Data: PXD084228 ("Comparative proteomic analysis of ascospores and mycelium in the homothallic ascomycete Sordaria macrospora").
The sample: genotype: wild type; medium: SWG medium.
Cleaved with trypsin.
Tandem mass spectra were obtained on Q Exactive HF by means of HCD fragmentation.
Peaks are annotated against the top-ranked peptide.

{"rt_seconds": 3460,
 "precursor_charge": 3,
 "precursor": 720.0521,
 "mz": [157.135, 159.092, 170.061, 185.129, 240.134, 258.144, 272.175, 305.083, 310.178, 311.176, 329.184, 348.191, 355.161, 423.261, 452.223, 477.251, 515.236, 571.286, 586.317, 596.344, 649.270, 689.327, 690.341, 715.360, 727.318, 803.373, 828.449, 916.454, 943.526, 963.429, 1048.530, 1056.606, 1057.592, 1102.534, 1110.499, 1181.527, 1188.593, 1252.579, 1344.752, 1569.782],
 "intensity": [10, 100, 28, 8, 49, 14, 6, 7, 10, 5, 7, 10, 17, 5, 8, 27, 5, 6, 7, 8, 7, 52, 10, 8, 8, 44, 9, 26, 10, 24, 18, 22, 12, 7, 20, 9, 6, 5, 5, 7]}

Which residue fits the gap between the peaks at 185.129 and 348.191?
Peak-to-peak difference 163.062; matches tyrosine (Y), residue mass 163.063.

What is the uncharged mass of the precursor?
2157.134 Da, which is the difference m/z − 1.00728 multiplied by 3.

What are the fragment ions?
{"y4": 477.251, "y6": 689.327, "y7": 803.373, "y8": 916.454, "y9": 1102.534, "y13": 1569.782, "b2": 185.129, "b3": 348.191, "b8": 943.526, "b9": 1056.606, "a2": 157.135, "int. PEQ": 355.161, "W immonium": 159.092}

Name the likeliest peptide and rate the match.
LAYLKPEQLWINPDC[+57.0215]GLK
Confidence in the match: firm, 99%
Next best: -

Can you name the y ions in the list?
y4, y6, y7, y8, y9 and y13.